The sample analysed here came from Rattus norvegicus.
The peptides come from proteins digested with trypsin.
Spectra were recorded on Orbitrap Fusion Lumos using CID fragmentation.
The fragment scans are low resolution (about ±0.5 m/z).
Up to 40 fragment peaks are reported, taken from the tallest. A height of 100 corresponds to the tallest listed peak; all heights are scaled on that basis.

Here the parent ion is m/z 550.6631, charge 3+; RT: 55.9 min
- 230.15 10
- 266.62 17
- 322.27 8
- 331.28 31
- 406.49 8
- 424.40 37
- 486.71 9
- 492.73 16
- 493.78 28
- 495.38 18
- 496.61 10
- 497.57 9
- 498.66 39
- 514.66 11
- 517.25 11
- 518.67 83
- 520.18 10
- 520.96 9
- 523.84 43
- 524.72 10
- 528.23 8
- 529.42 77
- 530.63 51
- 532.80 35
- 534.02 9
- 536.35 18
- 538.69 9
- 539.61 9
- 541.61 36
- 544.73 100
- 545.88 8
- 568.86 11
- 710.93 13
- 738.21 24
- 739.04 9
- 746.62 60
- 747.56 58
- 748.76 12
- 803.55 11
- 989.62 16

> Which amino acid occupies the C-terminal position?
Arginine, R.

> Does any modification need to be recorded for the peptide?
Yes. What should be reported: a TMT 6/10/11-plex tag on the N-terminus, a TMT 6/10/11-plex tag on K2 and a TMT 6/10/11-plex tag on K7.

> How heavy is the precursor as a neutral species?
Applying (m/z − 1.00728) × 3 yields 1648.967 Da.

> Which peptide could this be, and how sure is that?
(tmt)-SK(tmt)EADEK(tmt)R [90%]

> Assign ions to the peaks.
544.73	p-H2O^3
424.40	y5^2
331.28	y3^2
495.38	b5^2
989.62	b5
492.73	b7^3
803.55	b3
322.27	y3-H2O^2

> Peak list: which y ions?
y3 and y5.

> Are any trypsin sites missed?
After K2 and K7; 2 in total.